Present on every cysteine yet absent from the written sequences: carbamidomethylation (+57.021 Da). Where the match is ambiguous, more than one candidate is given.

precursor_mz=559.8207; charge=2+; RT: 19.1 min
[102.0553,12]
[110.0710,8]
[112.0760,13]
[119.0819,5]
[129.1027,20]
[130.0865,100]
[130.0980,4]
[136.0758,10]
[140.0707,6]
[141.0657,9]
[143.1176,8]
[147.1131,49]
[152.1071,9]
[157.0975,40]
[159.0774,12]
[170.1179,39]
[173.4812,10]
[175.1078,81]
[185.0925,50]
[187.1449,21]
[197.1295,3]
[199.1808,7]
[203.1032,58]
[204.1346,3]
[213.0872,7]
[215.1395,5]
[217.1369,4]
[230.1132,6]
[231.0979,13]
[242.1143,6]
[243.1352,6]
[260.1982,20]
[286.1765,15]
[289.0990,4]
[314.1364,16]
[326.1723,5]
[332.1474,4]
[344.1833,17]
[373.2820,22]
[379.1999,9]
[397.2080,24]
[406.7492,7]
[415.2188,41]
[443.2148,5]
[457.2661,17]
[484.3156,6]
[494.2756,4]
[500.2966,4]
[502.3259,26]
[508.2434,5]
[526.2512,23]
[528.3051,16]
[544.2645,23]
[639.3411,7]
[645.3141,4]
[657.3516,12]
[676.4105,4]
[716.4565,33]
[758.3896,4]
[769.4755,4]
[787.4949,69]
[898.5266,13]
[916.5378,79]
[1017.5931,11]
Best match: TTEAK[+86.0368]ELIK - probable
Mods: hydroxyisobutyrylation on K5 | Precursor mass error: +3.4 ppm | Intensity explained: 73% | From protein: Fibrinogen gamma chain (Fgg, Q8VCM7) | Location: 79-87 | Species: Mus musculus | Precursor neutral mass: 1117.627 Da | Order not fixed by the main ion series: none
Fragment assignments: y1 = 147.1131; y2 = 260.1982; y3 = 373.2820; y4 = 502.3259; y5 = 716.4565; y6 = 787.4949; y7 = 916.5378; y8 = 1017.5931; b2 = 203.1032; b3 = 332.1474; y1-H2O = 129.1027; y1-NH3 = 130.0865; y4-H2O = 484.3156; y7-H2O = 898.5266; y8-H2O++ = 500.2966; b2-H2O = 185.0925; b3-H2O = 314.1364; a2 = 175.1078; internal TE-H2O = 213.0872; internal EL-CO = 215.1395; internal TE = 231.0979; internal EL = 243.1352; internal AK[+86.0368] = 286.1765; internal K[+86.0368]E-H2O = 326.1723; internal K[+86.0368]E = 344.1833; internal EAK[+86.0368]-H2O = 397.2080; internal EAK[+86.0368] = 415.2188; internal K[+86.0368]EL = 457.2661; internal AK[+86.0368]EL = 528.3051; internal EAK[+86.0368]E = 544.2645; imm. E = 102.0553

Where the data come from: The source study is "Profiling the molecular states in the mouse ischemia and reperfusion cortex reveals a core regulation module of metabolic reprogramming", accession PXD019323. Source organism: Mus musculus. Protease: trypsin. MS instrument: Q Exactive Plus | fragmentation: HCD.